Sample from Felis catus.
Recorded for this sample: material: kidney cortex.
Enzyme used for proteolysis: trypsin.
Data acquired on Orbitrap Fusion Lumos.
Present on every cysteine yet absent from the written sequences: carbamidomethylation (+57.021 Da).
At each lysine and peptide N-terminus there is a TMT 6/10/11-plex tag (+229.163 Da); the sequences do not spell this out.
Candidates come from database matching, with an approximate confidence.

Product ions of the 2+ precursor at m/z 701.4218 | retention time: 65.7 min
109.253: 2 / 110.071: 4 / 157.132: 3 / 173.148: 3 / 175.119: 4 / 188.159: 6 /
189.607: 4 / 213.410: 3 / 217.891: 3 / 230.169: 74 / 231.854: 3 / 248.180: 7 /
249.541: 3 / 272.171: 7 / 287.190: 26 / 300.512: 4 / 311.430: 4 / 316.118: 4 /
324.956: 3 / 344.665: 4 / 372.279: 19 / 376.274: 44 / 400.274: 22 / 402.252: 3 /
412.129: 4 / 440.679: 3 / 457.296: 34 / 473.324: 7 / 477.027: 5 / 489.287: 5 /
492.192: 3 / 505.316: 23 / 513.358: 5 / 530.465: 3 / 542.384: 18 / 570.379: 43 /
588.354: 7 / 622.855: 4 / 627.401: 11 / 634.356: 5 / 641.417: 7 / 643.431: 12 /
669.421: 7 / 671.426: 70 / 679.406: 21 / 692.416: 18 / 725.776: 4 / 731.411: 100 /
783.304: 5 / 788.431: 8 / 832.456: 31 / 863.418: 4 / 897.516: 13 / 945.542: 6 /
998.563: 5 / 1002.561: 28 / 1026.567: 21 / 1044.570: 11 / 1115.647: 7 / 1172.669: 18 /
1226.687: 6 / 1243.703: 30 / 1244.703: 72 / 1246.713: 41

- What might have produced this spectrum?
  GLGLTPEEK, 99%

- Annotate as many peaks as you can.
  - y1, 376.27
- y2, 505.32
- y3, 634.36
- y4, 731.41
- y5, 832.46
- y6, 945.54
- y7, 1002.56
- y8, 1115.65
- b1, 287.19
- b2, 400.27
- b3, 457.30
- b4, 570.38
- b5, 671.43
- b7, 897.52
- b8, 1026.57
- a2, 372.28
- a4, 542.38
- a5, 643.43
- a8, 998.56
- precursor-H2O++, 692.42
- intact tag, 230.17